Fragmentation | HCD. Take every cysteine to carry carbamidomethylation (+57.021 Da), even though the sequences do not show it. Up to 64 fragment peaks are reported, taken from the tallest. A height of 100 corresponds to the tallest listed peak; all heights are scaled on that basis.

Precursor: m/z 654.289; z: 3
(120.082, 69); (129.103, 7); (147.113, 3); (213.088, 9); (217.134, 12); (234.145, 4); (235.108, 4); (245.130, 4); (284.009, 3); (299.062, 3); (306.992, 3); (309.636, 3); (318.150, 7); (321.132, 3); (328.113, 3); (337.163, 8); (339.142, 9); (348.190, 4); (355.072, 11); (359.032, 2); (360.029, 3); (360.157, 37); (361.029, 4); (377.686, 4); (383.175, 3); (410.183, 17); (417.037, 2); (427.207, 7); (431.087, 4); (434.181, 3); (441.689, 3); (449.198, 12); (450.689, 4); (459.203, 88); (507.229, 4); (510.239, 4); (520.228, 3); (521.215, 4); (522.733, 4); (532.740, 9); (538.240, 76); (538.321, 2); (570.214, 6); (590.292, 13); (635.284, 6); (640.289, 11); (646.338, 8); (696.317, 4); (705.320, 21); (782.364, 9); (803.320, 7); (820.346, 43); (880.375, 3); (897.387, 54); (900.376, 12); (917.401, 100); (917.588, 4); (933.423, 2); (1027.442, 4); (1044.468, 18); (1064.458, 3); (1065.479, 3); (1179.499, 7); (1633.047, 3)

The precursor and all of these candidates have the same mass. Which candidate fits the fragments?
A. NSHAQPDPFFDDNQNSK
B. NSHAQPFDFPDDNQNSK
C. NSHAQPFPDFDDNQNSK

Answer: B
Totals of matched b and y ions: 12 for A, 21 for B and 14 for C.

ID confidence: 99%
Peak assignments:
| m/z | ion |
|---|---|
| 120.082 | F immonium |
| 129.103 | y(1)-H2O |
| 147.113 | y(1) |
| 213.088 | PD internal |
| 217.134 | PF-CO internal |
| 234.145 | y(2) |
| 245.130 | PF internal |
| 309.636 | b(6)-NH3++ |
| 318.150 | b(6)++ |
| 321.132 | b(3)-H2O |
| 328.113 | PDD internal |
| 337.163 | HAQ internal |
| 339.142 | b(3) |
| 348.190 | y(3) |
| 360.157 | PFD internal |
| 383.175 | b(7)-NH3++ |
| 410.183 | b(4) |
| 449.198 | b(8)++ |
| 450.689 | y(8)-NH3++ |
| 459.203 | y(8)++ |
| 507.229 | PFDF internal |
| 520.228 | b(5)-H2O |
| 521.215 | b(5)-NH3 |
| 522.733 | b(9)++ |
| 532.740 | y(9)++ |
| 538.240 | b(5) |
| 570.214 | PDDNQ internal |
| 590.292 | y(5) |
| 635.284 | b(6) |
| 705.320 | y(6) |
| 782.364 | b(7) |
| 803.320 | y(7)-NH3 |
| 820.346 | y(7) |
| 897.387 | b(8) |
| 900.376 | y(8)-NH3 |
| 917.401 | y(8) |
| 1027.442 | b(9)-NH3 |
| 1044.468 | b(9) |
| 1064.458 | y(9) |
| 1179.499 | y(10) |